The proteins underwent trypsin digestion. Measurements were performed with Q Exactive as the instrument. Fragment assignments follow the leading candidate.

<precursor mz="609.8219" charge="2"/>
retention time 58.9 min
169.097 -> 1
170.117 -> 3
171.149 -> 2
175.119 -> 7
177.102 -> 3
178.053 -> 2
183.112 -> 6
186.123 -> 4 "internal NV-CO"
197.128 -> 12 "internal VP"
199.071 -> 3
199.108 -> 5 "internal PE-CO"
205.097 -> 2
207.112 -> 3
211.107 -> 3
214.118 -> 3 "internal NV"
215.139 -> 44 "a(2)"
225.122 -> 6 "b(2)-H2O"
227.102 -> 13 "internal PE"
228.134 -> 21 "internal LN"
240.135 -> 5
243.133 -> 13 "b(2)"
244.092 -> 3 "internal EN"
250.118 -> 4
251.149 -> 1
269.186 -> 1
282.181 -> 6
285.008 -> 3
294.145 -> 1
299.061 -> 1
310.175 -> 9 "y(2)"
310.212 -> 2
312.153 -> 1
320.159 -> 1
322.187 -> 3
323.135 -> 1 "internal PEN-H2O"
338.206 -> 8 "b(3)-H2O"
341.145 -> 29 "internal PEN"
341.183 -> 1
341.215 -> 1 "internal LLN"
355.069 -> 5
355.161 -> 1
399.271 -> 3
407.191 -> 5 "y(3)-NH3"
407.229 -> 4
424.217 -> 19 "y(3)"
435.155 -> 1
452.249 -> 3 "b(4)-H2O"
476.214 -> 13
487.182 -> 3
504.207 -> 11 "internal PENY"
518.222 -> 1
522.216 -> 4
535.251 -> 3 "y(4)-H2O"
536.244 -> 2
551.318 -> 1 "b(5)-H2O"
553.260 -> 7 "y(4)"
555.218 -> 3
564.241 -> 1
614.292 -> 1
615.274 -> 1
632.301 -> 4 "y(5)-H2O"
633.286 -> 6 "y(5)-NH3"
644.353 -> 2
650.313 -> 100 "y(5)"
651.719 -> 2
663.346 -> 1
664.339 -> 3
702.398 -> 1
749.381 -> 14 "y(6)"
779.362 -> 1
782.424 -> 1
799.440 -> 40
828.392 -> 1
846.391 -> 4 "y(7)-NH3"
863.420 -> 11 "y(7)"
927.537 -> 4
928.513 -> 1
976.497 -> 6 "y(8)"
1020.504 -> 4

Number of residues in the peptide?
It has 10 residues.

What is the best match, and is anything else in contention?
ELLNVPENYK (prob. 99%)

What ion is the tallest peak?
m/z 650.313 is y(5): the last 5 residues (PENYK), charge 1+.